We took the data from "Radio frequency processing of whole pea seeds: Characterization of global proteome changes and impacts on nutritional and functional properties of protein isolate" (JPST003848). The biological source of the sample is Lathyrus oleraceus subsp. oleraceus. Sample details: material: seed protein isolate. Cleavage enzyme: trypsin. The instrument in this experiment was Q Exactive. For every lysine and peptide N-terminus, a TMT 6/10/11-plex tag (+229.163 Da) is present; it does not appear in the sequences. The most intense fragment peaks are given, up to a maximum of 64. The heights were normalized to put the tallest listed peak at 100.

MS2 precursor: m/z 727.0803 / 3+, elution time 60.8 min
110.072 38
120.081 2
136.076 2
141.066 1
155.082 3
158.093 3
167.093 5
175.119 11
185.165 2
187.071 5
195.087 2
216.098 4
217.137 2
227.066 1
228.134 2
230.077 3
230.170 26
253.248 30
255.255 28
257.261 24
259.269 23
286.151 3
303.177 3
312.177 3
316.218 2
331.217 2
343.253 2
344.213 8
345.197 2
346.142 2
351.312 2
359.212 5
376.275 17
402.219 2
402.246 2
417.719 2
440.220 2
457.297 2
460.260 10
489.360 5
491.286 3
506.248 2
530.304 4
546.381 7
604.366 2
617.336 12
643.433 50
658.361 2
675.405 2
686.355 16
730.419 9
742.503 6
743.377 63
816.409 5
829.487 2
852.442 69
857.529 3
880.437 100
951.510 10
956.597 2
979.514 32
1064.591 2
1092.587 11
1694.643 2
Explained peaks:
376.275: y1 +K
489.360: y2 +L
546.381: y3 +G
643.433: y4 +P
742.503: y5 +V
857.529: y6 +D
956.597: y7 +V
359.212: b1 +E
460.260: b2 +T
686.355: b4 +PE
743.377: b5 +G
880.437: b6 +H
1092.587: b8 +VI
331.217: a1
658.361: a4
852.442: a6
1064.591: a8
155.082: internal PG
167.093: internal GH-CO
187.071: internal EG
195.087: internal GH
346.142: internal MVD
110.072: imm(H)
230.170: intact tag
Call: ETPEGHVIMVDVPGLK, high
Elemental formula: C92[13C]8H165N21[15N]2O28S; Matched intensity: 64%; Backbone bonds with an ion: 13 of 15; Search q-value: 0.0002; Organism: Pisum sativum